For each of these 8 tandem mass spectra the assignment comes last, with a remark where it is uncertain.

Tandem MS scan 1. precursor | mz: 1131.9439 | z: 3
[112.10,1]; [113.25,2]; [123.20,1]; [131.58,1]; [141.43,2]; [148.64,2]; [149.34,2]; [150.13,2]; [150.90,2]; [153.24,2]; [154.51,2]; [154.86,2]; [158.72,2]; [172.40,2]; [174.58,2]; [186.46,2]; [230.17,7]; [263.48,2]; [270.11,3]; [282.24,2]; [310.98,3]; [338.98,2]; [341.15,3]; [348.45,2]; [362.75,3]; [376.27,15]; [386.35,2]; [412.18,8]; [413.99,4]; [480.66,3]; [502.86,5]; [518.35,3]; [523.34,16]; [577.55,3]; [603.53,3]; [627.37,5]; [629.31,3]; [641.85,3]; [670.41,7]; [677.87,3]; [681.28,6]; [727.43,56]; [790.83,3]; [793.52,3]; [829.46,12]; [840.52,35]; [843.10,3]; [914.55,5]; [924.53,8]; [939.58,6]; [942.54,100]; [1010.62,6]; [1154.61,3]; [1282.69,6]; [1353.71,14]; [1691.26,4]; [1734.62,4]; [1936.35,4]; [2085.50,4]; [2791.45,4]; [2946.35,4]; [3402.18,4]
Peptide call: (tmt)-TGPAATTLPDGAAAESLVESSEVAVIGFFK(tmt) - 90%
Mods: a TMT 6/10/11-plex tag on the N-terminus and a TMT 6/10/11-plex tag on K30
Monoisotopic mass: 3392.8121 Da
Species: Homo sapiens
Measured neutral mass: 3392.810 Da
Peak annotations: 230.17 tag ion; 270.11 int. PDG; 341.15 int. PDGA; 376.27 y1; 412.18 int. PDGAA; 523.34 y2; 627.37 b5; 670.41 y3; 727.43 y4; 829.46 b7; 840.52 y5; 914.55 a8; 924.53 b8-H2O; 939.58 y6; 942.54 b8; 1010.62 y7; 1154.61 b10; 1282.69 b12; 1353.71 b13

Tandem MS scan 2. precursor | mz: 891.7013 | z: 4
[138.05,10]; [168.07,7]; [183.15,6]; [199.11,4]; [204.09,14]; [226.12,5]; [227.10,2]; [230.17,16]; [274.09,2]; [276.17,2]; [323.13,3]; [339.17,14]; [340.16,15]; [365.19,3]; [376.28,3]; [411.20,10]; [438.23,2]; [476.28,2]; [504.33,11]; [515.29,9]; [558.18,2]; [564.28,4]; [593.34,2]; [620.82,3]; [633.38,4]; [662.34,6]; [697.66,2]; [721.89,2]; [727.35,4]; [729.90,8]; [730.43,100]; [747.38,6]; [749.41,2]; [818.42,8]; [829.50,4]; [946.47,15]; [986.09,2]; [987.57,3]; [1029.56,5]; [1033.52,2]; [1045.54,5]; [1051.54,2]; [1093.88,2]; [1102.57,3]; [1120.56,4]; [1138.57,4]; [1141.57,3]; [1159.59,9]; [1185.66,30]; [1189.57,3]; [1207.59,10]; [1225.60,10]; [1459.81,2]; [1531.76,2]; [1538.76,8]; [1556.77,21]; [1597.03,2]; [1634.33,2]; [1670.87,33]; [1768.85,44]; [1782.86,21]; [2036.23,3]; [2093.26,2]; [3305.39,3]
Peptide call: (tmt)-K(tmt)NSS(ph)GDLTTNPDPQNAAEPTGTVPEQK(tmt) - 55% or (tmt)-K(tmt)NS(ph)SGDLTTNPDPQNAAEPTGTVPEQK(tmt) - 35%
Species: Homo sapiens
Measured neutral mass: 3562.776 Da
Peak annotations for the first candidate: 199.11 int. PT; 226.12 int. PQ; 227.10 int. EP; 230.17 tag ion; 340.16 int. PQN; 376.28 y1; 411.20 int. PQNA; 504.33 y2; 515.29 b6-H3PO4++; 564.28 b6++; 593.34 y9++; 620.82 b7++; 633.38 y3; 662.34 b8-H2O++; 729.90 b10-H3PO4++; 730.43 y4; 829.50 y5; 987.57 y7; 1029.56 b6-H3PO4; 1185.66 y9; 1538.76 b10-H2O; 1556.77 b10; 1670.87 b12-H3PO4; 1768.85 b12

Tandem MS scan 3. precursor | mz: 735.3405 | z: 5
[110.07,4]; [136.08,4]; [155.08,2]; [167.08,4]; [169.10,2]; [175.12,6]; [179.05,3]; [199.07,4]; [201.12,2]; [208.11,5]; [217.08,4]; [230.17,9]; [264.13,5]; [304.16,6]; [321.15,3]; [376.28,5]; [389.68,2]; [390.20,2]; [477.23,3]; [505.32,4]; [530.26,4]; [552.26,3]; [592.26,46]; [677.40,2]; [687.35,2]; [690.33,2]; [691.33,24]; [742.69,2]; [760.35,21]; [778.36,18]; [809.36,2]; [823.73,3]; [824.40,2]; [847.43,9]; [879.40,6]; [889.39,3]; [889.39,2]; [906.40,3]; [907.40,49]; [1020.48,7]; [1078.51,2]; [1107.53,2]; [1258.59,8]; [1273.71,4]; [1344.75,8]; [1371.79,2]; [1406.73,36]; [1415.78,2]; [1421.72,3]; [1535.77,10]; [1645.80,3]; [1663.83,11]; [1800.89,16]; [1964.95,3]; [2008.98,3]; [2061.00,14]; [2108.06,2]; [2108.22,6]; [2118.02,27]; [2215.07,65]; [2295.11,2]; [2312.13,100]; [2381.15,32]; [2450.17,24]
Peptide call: (tmt)-C(cam)SDVSELSSS(ph)PPGPYHQEPYVC(cam)K(tmt)PEER - 85% or (tmt)-C(cam)SDVSELSS(ph)SPPGPYHQEPYVC(cam)K(tmt)PEER - 10%
Mods: a TMT 6/10/11-plex tag on the N-terminus, carbamidomethylation on C1, phosphorylation on S10, carbamidomethylation on C22 and a TMT 6/10/11-plex tag on K23
Monoisotopic mass: 3671.6679 Da
Species: Homo sapiens
Measured neutral mass: 3671.666 Da
Peak annotations for the first candidate: 110.07 H immonium; 136.08 Y immonium; 155.08 int. PG; 175.12 y1; 199.07 int. SE-H2O; 201.12 int. LS; 217.08 int. SE; 230.17 tag ion; 304.16 y2; 390.20 b1; 477.23 b2; 530.26 y4; 552.26 int. PGPYH; 592.26 b3; 691.33 b4; 760.35 b5-H2O; 778.36 b5; 879.40 a6; 889.39 b6-H2O; 907.40 b6; 1020.48 b7; 1406.73 y9; 1535.77 y10; 1663.83 y11; 1800.89 y12; 2061.00 y14; 2118.02 y15; 2215.07 y16; 2295.11 y17-NH3; 2312.13 y17; 2381.15 y18-H3PO4

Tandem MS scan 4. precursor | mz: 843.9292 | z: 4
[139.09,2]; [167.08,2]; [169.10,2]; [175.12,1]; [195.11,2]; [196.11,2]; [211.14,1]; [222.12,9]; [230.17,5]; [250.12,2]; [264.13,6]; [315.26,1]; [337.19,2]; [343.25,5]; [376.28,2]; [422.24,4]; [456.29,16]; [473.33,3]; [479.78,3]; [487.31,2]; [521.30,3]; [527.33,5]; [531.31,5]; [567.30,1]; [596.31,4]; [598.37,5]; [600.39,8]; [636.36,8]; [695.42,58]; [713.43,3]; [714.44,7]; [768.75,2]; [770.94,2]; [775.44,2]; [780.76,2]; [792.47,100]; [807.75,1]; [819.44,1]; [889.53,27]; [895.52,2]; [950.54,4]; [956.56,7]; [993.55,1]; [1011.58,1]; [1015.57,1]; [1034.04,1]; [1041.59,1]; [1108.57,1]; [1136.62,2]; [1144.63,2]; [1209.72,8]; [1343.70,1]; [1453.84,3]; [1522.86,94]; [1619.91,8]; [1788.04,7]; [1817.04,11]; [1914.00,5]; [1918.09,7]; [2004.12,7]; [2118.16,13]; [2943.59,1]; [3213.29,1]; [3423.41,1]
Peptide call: (tmt)-LSGINEIPRPFS(ph)PPVTSNTS(ph)PPPAAPLAR - 50% or (tmt)-LSGINEIPRPFSPPVTS(ph)NTS(ph)PPPAAPLAR - 25% or (tmt)-LSGINEIPRPFSPPVT(ph)SNTS(ph)PPPAAPLAR - 15%
Species: Homo sapiens
Measured neutral mass: 3371.688 Da
Peak annotations for the first candidate: 169.10 int. PA; 175.12 y1; 195.11 int. PP; 211.14 int. IP; 230.17 tag ion; 315.26 a1; 337.19 int. PPAA; 343.25 b1; 456.29 y4; 479.78 y10-H3PO4++; 487.31 b3; 527.33 y5; 596.31 int. PPVTSN; 598.37 y6; 600.39 b4; 695.42 y7; 714.44 b5; 775.44 y8-NH3; 792.47 y8; 819.44 prec-H3PO4++++; 889.53 y9; 956.56 b7; 1108.57 b18++; 1209.72 b9; 1453.84 b11; 1522.86 b12-H3PO4; 1619.91 b13-H3PO4; 1914.00 b15; 2004.12 b17-H3PO4; 2118.16 b18-H3PO4

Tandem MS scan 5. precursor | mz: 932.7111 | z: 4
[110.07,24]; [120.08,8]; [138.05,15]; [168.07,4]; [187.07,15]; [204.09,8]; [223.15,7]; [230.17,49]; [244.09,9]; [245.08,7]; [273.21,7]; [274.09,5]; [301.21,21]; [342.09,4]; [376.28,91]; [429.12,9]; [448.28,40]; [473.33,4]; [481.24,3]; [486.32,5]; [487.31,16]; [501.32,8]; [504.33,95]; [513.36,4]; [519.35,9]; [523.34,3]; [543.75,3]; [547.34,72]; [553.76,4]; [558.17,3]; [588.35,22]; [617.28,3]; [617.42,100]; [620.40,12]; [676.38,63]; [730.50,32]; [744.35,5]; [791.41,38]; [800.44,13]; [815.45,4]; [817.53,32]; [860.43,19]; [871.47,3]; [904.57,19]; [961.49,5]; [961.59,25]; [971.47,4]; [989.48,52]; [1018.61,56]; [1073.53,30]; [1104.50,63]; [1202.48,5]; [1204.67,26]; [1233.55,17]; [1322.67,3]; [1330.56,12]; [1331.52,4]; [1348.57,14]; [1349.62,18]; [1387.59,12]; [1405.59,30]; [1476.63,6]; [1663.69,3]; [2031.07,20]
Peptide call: (tmt)-ASLSPDASDFEHITAETPSRPLSSTS(ph)NPFK(tmt) - 20% or (tmt)-ASLSPDASDFEHITAET(ph)PSRPLSSTSNPFK(tmt) - 15% or (tmt)-ASLSPDASDFEHITAETPSRPLS(ph)STSNPFK(tmt) - 15% or (tmt)-ASLSPDASDFEHITAETPSRPLSS(ph)TSNPFK(tmt) - 10% or other - 40%
Measured neutral mass: 3726.815 Da
Peak annotations for the first candidate: 110.07 H immonium; 120.08 F immonium; 230.17 tag ion; 273.21 a1; 301.21 b1; 376.28 y1; 473.33 a3; 481.24 int. EHIT; 501.32 b3; 523.34 y2; 588.35 b4; 620.40 y3; 800.44 b6; 871.47 b7; 1073.53 b9; 2031.07 y17-H3PO4

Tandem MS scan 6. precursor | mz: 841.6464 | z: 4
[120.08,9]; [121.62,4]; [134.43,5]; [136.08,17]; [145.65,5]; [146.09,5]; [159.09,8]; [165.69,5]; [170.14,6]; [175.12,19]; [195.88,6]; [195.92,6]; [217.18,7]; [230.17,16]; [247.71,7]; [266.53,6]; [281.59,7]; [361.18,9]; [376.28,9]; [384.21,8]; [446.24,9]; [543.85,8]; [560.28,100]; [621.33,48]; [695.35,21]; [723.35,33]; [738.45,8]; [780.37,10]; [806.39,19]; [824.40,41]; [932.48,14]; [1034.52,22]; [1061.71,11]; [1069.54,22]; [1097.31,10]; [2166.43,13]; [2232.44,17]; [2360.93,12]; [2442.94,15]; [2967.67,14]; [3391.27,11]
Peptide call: (tmt)-DTNYTLNTDSLDWALYDHLM(ox)DFLADR - 90%
Mods: a TMT 6/10/11-plex tag on the N-terminus and oxidation on M20
Monoisotopic mass: 3362.5604 Da
Species: Homo sapiens
Measured neutral mass: 3362.556 Da
Peak annotations: 120.08 F immonium; 136.08 Y immonium; 159.09 W immonium; 175.12 y1; 230.17 tag ion; 361.18 y3; 446.24 b2; 560.28 b3; 621.33 y5; 695.35 a4; 723.35 b4; 806.39 b5-H2O; 824.40 b5; 932.48 y8-CH4SO; 1069.54 y9-CH4SO

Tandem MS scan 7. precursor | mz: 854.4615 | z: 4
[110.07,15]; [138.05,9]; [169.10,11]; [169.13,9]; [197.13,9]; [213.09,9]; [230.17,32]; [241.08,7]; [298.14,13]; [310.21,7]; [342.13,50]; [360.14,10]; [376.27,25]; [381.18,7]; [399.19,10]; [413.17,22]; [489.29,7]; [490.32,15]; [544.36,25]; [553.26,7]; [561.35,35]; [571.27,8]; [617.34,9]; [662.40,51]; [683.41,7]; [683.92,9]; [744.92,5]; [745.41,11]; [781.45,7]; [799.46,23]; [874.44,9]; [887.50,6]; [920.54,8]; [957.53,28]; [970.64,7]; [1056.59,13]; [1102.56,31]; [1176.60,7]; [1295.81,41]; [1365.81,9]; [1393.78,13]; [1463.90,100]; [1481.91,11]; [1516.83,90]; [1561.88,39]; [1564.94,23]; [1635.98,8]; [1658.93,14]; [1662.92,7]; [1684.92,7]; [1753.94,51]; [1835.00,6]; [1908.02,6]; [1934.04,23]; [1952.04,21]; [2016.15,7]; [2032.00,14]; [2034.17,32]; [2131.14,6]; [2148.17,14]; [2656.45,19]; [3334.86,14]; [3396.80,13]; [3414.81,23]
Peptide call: (tmt)-STAQQELDGK(tmt)PAS(ph)PTPVIVASHTANK(tmt) - 75% or (tmt)-STAQQELDGK(tmt)PASPT(ph)PVIVASHTANK(tmt) - 20%
Species: Homo sapiens
Measured neutral mass: 3413.817 Da
Peak annotations for the first candidate: 110.07 H immonium; 169.10 int. PA; 169.13 int. PV-CO; 197.13 int. PV; 230.17 tag ion; 310.21 int. PVI; 376.27 y1; 489.29 b3; 490.32 y2; 561.35 y3; 617.34 b4; 662.40 y4; 683.41 y11++; 781.45 y5-H2O; 799.46 y5; 874.44 b6; 957.53 y7; 1056.59 y8; 1102.56 b8; 1365.81 y11; 1516.83 b10; 1684.92 b12; 1753.94 b13-H3PO4; 1952.04 b15-H3PO4; 2032.00 b15-H2O; 2148.17 b17-H3PO4; 3414.81 prec

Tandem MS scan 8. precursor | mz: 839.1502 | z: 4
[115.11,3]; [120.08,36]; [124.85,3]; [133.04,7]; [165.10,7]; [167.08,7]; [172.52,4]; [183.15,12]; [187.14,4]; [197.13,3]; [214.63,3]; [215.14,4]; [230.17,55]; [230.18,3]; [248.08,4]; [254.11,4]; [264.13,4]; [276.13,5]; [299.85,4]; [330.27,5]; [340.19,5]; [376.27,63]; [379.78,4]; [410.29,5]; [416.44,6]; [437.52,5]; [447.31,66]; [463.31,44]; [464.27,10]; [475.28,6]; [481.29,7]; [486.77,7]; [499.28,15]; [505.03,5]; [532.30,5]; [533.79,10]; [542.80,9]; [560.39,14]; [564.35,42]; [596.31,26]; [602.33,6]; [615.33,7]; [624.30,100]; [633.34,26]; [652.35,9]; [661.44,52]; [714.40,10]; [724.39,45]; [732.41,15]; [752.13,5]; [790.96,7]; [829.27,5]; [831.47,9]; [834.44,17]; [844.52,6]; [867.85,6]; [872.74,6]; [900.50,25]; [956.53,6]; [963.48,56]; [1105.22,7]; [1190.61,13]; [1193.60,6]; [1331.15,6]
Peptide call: (tmt)-SFC(cam)PIELNINGS(ph)PGAESDLATFC(cam)TSK(tmt) - 65% or (tmt)-SFC(cam)PIELNINGSPGAESDLAT(ph)FC(cam)TSK(tmt) - 10% or (tmt)-SFC(cam)PIELNINGSPGAES(ph)DLATFC(cam)TSK(tmt) - 10%
Species: Homo sapiens
Measured neutral mass: 3352.572 Da
Peak annotations for the first candidate: 120.08 F immonium; 133.04 C(cam) immonium; 230.17 tag ion; 340.19 int. PIE; 376.27 y1; 463.31 y2; 464.27 b2; 564.35 y3; 596.31 a3; 624.30 b3; 724.39 y4; 834.44 b5; 963.48 b6; 1190.61 b8

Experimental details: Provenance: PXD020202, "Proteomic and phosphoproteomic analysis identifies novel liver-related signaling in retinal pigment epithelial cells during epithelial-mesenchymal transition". This one is from Homo sapiens. Digest: trypsin. The instrument was Q Exactive. Processing: isotope clusters collapsed and converted to charge 1; other peaks left as measured.